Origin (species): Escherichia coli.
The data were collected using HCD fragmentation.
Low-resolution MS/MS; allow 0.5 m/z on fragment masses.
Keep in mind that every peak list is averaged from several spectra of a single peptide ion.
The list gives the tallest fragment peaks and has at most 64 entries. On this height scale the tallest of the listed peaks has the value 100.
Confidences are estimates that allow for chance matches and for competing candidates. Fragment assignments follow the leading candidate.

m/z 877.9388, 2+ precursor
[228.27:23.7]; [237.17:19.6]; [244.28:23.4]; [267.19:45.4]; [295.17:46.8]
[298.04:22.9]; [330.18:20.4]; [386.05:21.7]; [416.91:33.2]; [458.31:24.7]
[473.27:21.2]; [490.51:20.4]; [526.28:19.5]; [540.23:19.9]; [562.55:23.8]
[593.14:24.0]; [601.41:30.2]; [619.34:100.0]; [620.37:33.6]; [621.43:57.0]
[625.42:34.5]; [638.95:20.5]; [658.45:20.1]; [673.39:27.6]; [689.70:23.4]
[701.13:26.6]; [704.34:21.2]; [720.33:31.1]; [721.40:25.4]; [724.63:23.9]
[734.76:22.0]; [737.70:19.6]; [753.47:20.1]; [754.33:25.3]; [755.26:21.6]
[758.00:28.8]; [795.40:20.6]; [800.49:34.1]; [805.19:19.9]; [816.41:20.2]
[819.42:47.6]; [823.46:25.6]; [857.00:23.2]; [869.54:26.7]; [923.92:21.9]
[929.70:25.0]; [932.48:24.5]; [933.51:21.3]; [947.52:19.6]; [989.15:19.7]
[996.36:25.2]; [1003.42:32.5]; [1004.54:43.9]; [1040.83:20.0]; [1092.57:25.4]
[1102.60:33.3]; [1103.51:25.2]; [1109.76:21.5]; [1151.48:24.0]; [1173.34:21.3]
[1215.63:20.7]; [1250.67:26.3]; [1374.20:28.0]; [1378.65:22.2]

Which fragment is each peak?
267.19 [a2], 295.17 [b2], 540.23 [b5], 619.34 [y5], 620.37 [y5 13C], 720.33 [y6], 795.40 [a8 or y15-H2O^2+], 819.42 [y7], 823.46 [b8], 932.48 [y8], 1003.42 [y9], 1102.60 [y10], 1103.51 [y10 13C], 1215.63 [y11 or b12-H2O]

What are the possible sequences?
M(ox)FTGSIVAIVTPMDEK (very strong, 99%)

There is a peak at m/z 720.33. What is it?
That peak, m/z 720.33, is y6: the last 6 residues (TPMDEK), charge 1+.

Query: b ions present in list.
b2, b5 and b8.